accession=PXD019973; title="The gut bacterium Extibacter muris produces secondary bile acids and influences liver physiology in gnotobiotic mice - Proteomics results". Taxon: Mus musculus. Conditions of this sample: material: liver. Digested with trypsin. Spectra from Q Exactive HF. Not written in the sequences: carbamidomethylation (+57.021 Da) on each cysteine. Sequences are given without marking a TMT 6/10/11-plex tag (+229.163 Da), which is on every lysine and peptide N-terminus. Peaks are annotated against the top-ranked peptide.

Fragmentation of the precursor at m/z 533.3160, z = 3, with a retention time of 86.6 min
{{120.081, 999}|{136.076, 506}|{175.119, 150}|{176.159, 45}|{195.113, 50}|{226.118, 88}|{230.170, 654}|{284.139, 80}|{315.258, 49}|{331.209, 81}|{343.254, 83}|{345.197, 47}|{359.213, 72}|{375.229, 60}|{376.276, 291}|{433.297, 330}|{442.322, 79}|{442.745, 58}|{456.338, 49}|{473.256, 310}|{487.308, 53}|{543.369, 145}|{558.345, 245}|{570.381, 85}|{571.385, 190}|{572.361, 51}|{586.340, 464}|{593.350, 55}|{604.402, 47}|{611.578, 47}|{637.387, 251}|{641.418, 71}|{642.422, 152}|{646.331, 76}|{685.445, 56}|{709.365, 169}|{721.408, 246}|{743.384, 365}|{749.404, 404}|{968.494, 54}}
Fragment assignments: 376.28 -> y1 | 433.30 -> y2 | 637.39 -> y4 | 359.21 -> b1 | 473.26 -> b2 | 586.34 -> b3 | 749.40 -> b4 | 558.35 -> a3 | 721.41 -> a4 | 120.08 -> imm F | 136.08 -> imm Y | 230.17 -> cleaved tag
Suggested sequence: ENLYLVGFGK (near certain, 99%)
Modified residues: only the fixed ones
Molecular formula: C70[13C]8H122N14[15N]2O19
Monoisotopic mass: 1596.9281 Da
Precursor mass error: -1.2 ppm
Explained intensity: 65%
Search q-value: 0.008
Source protein: Glycerate kinase (Glyctk, Q8QZY2)
Location: 79-88
Order not shown by the fragments: L5-V6, G7-F8